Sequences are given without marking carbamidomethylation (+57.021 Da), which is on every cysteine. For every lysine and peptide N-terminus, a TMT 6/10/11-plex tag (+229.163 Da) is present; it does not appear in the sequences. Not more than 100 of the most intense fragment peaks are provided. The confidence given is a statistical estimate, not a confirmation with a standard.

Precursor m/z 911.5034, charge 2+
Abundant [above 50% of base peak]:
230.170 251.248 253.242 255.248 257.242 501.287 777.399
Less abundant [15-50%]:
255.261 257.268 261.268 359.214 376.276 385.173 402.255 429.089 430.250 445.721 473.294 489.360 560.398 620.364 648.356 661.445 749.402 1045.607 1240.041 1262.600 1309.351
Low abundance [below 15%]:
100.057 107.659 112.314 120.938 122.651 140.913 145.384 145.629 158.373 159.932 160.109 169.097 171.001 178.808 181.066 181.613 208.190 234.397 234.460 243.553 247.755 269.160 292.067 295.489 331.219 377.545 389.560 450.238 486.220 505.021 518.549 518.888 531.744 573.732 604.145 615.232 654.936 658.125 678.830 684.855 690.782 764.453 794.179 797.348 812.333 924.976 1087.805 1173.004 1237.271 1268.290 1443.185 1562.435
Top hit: EAAFEPATDTAIK (prob. 99%)
Calculated monoisotopic mass: 1820.9926 Da | Backbone bonds with an ion: 9 of 12 | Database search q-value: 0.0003 | Organism: Cyprinodon variegatus | Neutral mass: 1820.992 Da | Residues the ladder does not order: P6-D9
Peak assignments:
230.17	intact tag
777.40	b5
501.29	b3
359.21	b1
430.25	b2
1045.61	y8
489.36	y2
648.36	b4
376.28	y1
661.45	y4
620.36	a4
402.26	a2
560.40	y3
385.17	int PATD
1262.60	b10
749.40	a5
473.29	a3
331.22	a1
486.22	int PATDT

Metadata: The sample was taken from Cyprinodon variegatus. Sample details: run type: fraction series; material: liver; sex: male; TMT mix: 5 ethinyl estradiol 100 ng/L pools and 5 solvent control (DMSO) pools; time: 7 days exposure. Digestion protease: trypsin. Instrument | LTQ Orbitrap Elite.